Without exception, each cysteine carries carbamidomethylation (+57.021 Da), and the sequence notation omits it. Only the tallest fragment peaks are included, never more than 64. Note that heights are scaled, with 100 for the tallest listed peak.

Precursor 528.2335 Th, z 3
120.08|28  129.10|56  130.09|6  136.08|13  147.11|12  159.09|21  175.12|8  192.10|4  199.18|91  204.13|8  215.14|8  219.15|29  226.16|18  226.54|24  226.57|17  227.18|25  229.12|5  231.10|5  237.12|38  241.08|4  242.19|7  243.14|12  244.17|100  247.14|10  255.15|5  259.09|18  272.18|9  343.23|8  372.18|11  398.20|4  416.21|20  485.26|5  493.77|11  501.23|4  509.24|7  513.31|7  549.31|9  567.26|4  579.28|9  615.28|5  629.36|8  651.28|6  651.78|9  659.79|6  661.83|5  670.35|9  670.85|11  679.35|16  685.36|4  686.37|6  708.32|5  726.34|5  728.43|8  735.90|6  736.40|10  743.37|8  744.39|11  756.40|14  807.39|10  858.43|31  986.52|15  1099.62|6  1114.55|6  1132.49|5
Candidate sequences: {"TYWDGCNHGFAVR": "almost certain, 99%"}
PTMs: only the fixed ones; Calculated mass: 1581.6783 Da; Bonds covered: 6 of 12; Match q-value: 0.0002; From protein: Dienelactone hydrolase domain-containing protein (FOMPIDRAFT_97218, S8E9J1)
Annotation:
| m/z | ion |
|---|---|
| 120.08 | imm(F) |
| 136.08 | imm(Y) |
| 159.09 | imm(W) |
| 175.12 | y1 |
| 237.12 | a2 |
| 509.24 | y9++ |
| 549.31 | y5 |
| 651.28 | y11-NH3++ |
| 651.78 | y11-NH3++ isotope |
| 659.79 | y11++ |
| 686.37 | y6 |
| 1132.49 | y10 |
Probable second peptide in the scan: LLEELKNDTANVPK/3 at m/z 528.63, with y1 147.11, b2 227.18, y2 244.17, y3 343.23, b4 485.26, y6 629.36, y7 744.39, y8 858.43, y9 986.52, y10 1099.62

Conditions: Sample from Fomitopsis pinicola. Peptides were produced with trypsin as the protease. Acquisition instrument: Orbitrap Exploris 480.